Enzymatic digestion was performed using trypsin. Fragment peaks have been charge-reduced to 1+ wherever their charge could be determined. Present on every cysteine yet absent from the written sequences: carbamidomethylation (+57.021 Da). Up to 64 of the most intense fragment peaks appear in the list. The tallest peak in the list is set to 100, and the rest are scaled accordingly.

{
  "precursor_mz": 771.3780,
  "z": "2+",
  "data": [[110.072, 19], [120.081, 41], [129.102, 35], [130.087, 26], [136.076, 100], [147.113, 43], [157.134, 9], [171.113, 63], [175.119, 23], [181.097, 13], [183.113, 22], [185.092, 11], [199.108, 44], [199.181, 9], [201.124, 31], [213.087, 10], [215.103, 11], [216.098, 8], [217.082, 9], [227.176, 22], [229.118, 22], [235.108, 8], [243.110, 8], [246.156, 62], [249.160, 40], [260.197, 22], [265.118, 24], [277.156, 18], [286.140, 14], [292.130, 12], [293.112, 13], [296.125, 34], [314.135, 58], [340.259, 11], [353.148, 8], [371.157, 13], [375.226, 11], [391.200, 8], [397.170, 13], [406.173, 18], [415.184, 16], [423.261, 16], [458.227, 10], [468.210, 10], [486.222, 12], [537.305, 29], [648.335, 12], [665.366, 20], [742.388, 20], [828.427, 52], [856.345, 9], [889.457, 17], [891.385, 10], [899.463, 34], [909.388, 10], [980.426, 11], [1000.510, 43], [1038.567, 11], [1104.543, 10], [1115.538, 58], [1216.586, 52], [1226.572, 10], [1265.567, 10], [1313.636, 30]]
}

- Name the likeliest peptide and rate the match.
  LDPTDTAYQNYLK
Confidence: 0.99
Also possible: n/a

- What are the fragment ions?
  m/z 147.113: y(1)
m/z 260.197: y(2)
m/z 423.261: y(3)
m/z 537.305: y(4)
m/z 665.366: y(5)
m/z 828.427: y(6)
m/z 899.463: y(7)
m/z 1000.510: y(8)
m/z 1115.538: y(9)
m/z 1216.586: y(10)
m/z 1313.636: y(11)
m/z 229.118: b(2)
m/z 129.102: y(1)-H2O
m/z 130.087: y(1)-NH3
m/z 648.335: y(5)-NH3
m/z 201.124: a(2)
m/z 171.113: internal PT-CO
m/z 181.097: internal PT-H2O
m/z 185.092: internal DP-CO
m/z 199.108: internal PT
m/z 213.087: internal DP
m/z 217.082: internal TD
m/z 235.108: internal AY
m/z 243.110: internal QN
m/z 249.160: internal YL-CO
m/z 277.156: internal YL
m/z 292.130: internal YQ
m/z 296.125: internal DPT-H2O
m/z 314.135: internal DPT
m/z 391.200: internal NYL
m/z 406.173: internal YQN
m/z 415.184: internal PTDT
m/z 486.222: internal PTDTA
m/z 136.076: immonium Y

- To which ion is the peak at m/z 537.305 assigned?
  m/z 537.305: y(4), the last 4 residues (NYLK), charge 1+.